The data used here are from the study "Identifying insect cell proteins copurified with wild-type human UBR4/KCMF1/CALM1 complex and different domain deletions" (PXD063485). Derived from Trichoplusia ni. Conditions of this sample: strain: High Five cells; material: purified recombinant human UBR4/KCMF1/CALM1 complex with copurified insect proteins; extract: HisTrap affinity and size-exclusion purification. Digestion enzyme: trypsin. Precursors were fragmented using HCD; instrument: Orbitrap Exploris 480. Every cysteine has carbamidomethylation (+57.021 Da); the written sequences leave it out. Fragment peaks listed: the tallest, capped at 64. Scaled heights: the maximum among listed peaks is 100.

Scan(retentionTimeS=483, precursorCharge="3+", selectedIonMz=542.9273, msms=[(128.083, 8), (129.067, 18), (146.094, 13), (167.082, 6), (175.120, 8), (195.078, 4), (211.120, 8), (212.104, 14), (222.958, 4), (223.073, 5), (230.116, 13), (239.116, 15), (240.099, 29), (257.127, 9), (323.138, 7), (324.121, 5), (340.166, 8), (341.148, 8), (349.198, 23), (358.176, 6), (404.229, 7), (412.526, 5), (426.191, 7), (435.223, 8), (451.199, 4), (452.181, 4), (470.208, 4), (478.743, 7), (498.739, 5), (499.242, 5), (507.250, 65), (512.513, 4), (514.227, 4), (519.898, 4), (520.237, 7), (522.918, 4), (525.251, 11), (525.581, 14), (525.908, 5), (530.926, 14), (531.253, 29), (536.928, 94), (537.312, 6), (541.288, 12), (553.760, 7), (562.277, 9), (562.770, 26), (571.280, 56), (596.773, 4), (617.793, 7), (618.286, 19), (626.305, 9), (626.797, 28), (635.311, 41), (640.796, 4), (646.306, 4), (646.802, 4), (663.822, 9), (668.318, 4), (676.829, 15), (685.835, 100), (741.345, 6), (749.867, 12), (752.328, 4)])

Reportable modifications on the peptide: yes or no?
No, there is none to report.

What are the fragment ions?
y1 +R = 175.12; y3 +QT = 404.23; y4 +H = 541.29; y5++ +R = 349.20; y7++ +GD = 435.22; y8++ +S = 478.74; y9++ +G = 507.25; y10++ +Q = 571.28; y11++ +Q = 635.31; y12++ +T = 685.84; y13++ +Q = 749.87; b2 +QQ = 257.13; b3 +T = 358.18; y9-NH3++ = 498.74; y10-H2O++ = 562.28; y10-NH3++ = 562.77; y11-H2O++ = 626.31; y11-NH3++ = 626.80; y12-H2O++ = 676.83; y13-NH3++ = 741.35; b2-H2O = 239.12; b2-NH3 = 240.10; b3-H2O = 340.17; b3-NH3 = 341.15; precursor-H2O+++ = 536.93; internal QT-H2O = 212.10; internal QT = 230.12; y9-NH3++ isotope = 499.24

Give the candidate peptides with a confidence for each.
QQTQQGSGDRHQTR
ID confidence: 0.99
Could also be: none close

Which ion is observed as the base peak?
You are looking at y12++ at m/z 685.835, which corresponds to the last 12 residues (TQQGSGDRHQTR), charge 2+.

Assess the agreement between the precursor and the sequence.
Theoretical m/z = 542.9279, thus error = -1.1 ppm.